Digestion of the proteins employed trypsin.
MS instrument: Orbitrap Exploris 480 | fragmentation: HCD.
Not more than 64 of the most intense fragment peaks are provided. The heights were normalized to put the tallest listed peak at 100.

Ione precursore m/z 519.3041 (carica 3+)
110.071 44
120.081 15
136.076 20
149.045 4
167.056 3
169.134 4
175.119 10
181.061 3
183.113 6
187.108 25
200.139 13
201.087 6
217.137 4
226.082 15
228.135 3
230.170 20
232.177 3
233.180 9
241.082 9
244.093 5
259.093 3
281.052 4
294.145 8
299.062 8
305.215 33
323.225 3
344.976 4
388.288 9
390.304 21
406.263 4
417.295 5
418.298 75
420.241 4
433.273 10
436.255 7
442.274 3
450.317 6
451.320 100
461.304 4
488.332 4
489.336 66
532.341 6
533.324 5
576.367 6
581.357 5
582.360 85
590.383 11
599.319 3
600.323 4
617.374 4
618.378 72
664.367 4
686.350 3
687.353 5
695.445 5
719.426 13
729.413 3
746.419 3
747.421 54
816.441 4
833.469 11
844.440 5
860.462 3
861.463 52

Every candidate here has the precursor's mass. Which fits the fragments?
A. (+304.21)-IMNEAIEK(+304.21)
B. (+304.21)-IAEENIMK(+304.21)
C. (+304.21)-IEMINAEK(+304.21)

B.

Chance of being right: 0.99
Peak labels: y1 451.320 | y2 582.360 | b1 418.298 | b3 618.378 | b2 489.336 | b4 747.421 | b5 861.463 | whole tag 305.215 | a1 390.304 | int EN-H2O 226.082 | a4 719.426 | int NI-CO 200.139 | a5 833.469 | a3 590.383 | int EE-H2O 241.082 | int AE 201.087 | int EN 244.093 | y3 695.445 | b5-NH3 844.440 | int NI 228.135 | int EE 259.093 | b4-H2O 729.413